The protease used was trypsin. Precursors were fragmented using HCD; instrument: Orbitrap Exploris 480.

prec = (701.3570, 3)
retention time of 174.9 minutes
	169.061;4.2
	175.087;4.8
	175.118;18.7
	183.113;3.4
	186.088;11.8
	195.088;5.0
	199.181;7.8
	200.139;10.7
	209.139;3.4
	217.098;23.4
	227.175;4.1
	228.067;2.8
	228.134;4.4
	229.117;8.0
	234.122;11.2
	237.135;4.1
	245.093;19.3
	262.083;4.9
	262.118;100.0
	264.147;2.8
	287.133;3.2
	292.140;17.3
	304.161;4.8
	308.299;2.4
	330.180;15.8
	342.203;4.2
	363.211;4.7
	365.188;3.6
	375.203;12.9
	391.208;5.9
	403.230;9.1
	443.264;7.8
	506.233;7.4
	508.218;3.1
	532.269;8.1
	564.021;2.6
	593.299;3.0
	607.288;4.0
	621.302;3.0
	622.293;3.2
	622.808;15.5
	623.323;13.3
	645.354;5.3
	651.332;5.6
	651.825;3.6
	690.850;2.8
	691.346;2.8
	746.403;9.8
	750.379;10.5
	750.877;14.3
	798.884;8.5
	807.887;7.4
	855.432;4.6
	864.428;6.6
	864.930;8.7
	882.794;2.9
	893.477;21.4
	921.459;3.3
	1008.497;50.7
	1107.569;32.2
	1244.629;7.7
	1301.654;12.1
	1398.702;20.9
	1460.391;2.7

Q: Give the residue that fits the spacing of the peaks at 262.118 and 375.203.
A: Gap of 113.085 observed, consistent with residue mass 113.084 for leucine or isoleucine (L/I).

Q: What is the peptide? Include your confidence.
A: {"FNIIDTPGHVDFTIEVER": 0.99}

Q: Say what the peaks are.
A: 262.118 is b(2), 1008.497 is y(8), 1107.569 is y(9), 893.477 is y(7), 1398.702 is y(12), 245.093 is b(2)-17, 175.118 is y(1), 292.140 is int. PGH, 622.808 is y(10)(2+), 750.877 is y(13)(2+) isotope, 375.203 is b(3), 1301.654 is y(11), 234.122 is a(2), 200.139 is int. NI-28, 750.379 is y(13)(2+), 746.403 is y(6), 403.230 is y(3), 864.930 is y(15)(2+) isotope, 798.884 is y(14)-18(2+), 532.269 is y(4), 229.117 is int. ID, 199.181 is int. II-28, 1244.629 is y(10), 807.887 is y(14)(2+), 506.233 is int. PGHVD, 864.428 is y(15)(2+), 391.208 is int. PGHV, 651.332 is y(11)(2+), 645.354 is y(5), 195.088 is int. GH, 304.161 is y(2), 855.432 is y(15)-18(2+), 228.134 is int. NI, 342.203 is int. IID, 237.135 is int. HV, 227.175 is int. II, 365.188 is y(6)-17(2+), 209.139 is int. HV-28, 287.133 is y(2)-17, 691.346 is y(12)-17(2+), 690.850 is y(12)-18(2+)